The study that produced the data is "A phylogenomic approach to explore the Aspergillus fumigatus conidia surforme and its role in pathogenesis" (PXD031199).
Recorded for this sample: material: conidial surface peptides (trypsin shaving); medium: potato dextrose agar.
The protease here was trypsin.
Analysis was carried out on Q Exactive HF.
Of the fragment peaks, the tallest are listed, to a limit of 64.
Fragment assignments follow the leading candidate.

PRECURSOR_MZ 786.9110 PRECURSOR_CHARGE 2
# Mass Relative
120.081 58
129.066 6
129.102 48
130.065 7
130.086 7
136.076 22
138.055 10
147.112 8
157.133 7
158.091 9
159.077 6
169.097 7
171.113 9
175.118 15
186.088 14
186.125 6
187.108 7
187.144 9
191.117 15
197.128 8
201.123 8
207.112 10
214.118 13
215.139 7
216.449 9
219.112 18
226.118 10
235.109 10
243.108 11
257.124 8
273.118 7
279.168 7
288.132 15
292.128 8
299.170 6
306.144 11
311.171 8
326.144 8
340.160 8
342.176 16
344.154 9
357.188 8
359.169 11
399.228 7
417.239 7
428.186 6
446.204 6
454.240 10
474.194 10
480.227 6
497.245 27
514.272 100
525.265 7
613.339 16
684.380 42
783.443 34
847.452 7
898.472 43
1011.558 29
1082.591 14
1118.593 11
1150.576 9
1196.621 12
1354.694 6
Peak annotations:
175.118 → y1
514.272 → y5
613.339 → y6
684.380 → y7
783.443 → y8
898.472 → y9
1011.558 → y10
1082.591 → y11
1354.694 → y14
219.112 → b2
306.144 → b3
158.091 → y1-NH3
497.245 → y5-NH3
288.132 → b3-H2O
359.169 → b4-H2O
474.194 → b5-NH3
191.117 → a2
159.077 → internal-AS
171.113 → internal-VA
186.088 → internal-AN
197.128 → internal-VP
243.108 → internal-GGQ
257.124 → internal-ANA
273.118 → internal-SAN
299.170 → internal-NAL
311.171 → internal-VPGG
340.160 → internal-PGGQ
344.154 → internal-ASAN
120.081 → imm F
ID: FASANALDVAVPGGQR
Match probability: 0.99
Next best: -
PTMs: none; Molecular formula: C68H109N21O22; Theoretical neutral mass: 1571.8056 Da; Intensity explained: 62%; Cleavages seen: 10 of 15; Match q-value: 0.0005; Measured neutral mass: 1571.807 Da